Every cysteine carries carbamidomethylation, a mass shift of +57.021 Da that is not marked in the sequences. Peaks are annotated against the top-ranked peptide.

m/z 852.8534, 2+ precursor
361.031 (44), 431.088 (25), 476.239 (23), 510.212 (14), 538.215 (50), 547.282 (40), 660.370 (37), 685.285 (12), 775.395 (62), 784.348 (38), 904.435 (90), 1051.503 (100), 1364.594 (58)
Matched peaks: 476.24 = y4; 547.28 = y5 +A; 660.37 = y6 +L; 775.40 = y7 +D; 904.44 = y8 +E; 1051.50 = y9 +F; 1364.59 = y12-H3PO4
Proposed peptide: ELDS[Phospho]EFEDLASDVR
Match confidence: confident
Elemental formula: C68H106N17O32P | Monoisotopic mass: 1703.6927 Da | Mass error: -0.3 ppm | Protein match: PDZ domain-containing protein 8 (PDZD8, Q8NEN9) | Observed mass: 1703.692 Da | Residues the ladder does not order: E1-E5, S11-R14

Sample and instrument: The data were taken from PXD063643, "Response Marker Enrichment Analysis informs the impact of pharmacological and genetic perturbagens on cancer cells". Material from Homo sapiens was analysed. Digestion: trypsin. The instrument in this experiment was Q Exactive.